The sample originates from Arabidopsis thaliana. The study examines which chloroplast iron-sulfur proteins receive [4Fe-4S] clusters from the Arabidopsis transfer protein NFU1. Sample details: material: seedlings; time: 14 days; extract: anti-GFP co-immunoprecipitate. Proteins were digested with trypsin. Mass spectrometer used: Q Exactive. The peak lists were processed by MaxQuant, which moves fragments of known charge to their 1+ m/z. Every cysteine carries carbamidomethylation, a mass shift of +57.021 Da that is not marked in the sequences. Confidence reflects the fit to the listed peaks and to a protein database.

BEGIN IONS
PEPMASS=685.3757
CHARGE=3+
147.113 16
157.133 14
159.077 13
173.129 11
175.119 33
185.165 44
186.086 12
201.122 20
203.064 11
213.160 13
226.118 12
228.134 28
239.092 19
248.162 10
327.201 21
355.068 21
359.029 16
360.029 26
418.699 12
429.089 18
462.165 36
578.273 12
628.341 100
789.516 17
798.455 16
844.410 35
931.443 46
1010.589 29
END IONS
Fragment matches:
- y1, 175.119
- y5, 628.341
- y7, 844.410
- y8, 931.443
- b2, 213.160
- b3, 327.201
- b9, 1010.589
- a2, 185.165
- int(IS-CO), 173.129
- int(IS), 201.122
- int(PQ), 226.118
- int(QV), 228.134
Call: LVNVLKVEDISSEPQVER
Certainty: 0.45
Competing matches: LVNVIKVEDISSEPQVER (confidence 0.45)
The I/L forms fit the peaks equally well.
Measured neutral mass: 2053.105 Da